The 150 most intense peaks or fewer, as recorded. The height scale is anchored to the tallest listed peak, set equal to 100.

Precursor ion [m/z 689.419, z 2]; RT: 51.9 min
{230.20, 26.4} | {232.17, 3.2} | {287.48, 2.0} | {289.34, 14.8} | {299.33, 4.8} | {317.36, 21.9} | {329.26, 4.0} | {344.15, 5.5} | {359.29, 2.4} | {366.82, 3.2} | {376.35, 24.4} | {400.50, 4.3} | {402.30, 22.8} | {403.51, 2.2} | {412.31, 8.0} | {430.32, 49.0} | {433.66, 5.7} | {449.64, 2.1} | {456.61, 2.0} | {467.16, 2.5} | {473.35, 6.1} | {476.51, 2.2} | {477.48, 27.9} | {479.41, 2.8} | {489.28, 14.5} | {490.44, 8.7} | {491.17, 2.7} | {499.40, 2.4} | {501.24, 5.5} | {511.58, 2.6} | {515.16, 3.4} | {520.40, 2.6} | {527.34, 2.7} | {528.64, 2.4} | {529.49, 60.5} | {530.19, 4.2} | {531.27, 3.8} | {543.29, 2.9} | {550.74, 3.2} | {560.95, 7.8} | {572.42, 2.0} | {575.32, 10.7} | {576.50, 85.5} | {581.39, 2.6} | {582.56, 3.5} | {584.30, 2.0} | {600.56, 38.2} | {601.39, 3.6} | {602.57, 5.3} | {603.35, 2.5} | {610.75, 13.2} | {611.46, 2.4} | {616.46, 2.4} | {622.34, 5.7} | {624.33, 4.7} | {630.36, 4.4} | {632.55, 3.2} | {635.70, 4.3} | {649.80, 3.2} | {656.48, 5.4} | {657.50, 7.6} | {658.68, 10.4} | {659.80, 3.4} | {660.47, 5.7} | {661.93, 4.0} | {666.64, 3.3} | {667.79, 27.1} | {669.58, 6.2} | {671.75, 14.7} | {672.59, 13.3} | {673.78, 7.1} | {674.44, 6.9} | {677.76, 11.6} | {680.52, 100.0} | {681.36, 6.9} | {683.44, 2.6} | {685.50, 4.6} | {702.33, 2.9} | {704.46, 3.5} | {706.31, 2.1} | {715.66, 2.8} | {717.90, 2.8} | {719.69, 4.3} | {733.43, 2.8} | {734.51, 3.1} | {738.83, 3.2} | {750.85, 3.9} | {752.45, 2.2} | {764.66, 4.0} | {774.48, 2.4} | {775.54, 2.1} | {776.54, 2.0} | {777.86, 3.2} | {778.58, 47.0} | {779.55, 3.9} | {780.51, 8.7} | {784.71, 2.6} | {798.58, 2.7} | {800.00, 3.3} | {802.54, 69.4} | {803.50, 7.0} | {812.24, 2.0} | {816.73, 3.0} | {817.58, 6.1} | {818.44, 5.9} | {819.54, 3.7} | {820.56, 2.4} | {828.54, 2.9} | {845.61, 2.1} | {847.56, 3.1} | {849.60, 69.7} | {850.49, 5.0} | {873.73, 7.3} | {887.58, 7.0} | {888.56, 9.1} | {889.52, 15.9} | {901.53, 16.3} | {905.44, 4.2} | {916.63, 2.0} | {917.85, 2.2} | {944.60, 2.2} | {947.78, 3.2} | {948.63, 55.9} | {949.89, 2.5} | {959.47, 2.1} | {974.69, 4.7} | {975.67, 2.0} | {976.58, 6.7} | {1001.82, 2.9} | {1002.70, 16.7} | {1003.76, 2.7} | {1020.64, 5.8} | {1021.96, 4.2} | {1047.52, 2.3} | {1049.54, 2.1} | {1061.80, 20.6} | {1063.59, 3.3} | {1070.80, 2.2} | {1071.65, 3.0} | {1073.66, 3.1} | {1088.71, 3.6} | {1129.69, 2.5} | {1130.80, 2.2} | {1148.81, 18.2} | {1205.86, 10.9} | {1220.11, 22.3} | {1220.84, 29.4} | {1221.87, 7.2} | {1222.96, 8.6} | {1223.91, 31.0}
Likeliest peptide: [TMT6plex]-SIVASDVTK[TMT6plex] (prob. 0.99)
PTMs: a TMT 6/10/11-plex tag on the N-terminus and a TMT 6/10/11-plex tag on K9
Share of listed intensity explained: 52%
Backbone bonds with an ion: 7 of 8
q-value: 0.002
Organism: Mus musculus
Precursor neutral mass: 1376.823 Da
Order not fixed by the main ion series: S5-D6
Peaks accounted for:
a1	289.34
b1	317.36
y1	376.35
a2	402.30
b2	430.32
y2	477.48
b3	529.49
y3	576.50
b4	600.56
b4 13C	601.39
p-H2O 2+	680.52
y5	778.58
y5 13C	779.55
b6	802.54
b6 13C	803.50
y6	849.60
y6 13C	850.49
b7	901.53
y7	948.63
b8	1002.70
b8 13C	1003.76
y8	1061.80

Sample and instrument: The sample is from Mus musculus. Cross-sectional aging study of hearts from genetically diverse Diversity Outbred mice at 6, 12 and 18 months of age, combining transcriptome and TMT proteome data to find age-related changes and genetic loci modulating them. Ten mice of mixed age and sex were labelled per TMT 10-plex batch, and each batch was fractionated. enzyme=trypsin. The measurements used Orbitrap Fusion as the mass spectrometer and CID for fragmentation. Low-resolution MS/MS; allow 0.5 m/z on fragment masses.